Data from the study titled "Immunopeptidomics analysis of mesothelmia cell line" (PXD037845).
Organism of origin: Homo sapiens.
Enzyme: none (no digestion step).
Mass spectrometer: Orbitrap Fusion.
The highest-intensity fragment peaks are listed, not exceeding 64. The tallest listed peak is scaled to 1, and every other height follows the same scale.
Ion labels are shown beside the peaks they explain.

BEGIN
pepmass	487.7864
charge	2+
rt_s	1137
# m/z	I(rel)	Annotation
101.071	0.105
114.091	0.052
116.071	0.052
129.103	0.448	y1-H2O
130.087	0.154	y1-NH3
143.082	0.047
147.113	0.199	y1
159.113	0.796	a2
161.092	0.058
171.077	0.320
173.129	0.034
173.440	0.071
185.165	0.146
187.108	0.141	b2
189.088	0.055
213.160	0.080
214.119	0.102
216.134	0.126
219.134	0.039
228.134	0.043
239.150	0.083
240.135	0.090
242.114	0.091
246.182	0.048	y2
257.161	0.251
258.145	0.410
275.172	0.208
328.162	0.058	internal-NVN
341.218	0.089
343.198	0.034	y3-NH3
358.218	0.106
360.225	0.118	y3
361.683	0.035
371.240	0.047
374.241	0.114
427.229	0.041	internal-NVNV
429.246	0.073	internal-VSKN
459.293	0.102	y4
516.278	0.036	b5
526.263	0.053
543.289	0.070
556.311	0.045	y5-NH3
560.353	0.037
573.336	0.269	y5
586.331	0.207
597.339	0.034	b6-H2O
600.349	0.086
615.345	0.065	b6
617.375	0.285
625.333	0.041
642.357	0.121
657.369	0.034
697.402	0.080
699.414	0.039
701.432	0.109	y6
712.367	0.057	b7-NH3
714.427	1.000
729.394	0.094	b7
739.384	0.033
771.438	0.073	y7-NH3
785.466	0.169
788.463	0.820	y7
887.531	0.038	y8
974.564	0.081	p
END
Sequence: SVSKNVNVK (0.99)
Mods: none; Monoisotopic mass: 973.5556 Da; Precursor error: +2.7 ppm; Intensity explained: 44%; Bonds covered: 8 of 8; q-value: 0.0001; Source protein: Lipopolysaccharide-responsive and beige-like anchor protein (LRBA, P50851); Position in protein: 1671-1679; Neutral mass: 973.558 Da
Likely co-fragmented peptide: STAPGGRLSK [z=2] - b2 189.088, y5 560.353, y6 617.375, y7 714.427, y8 785.466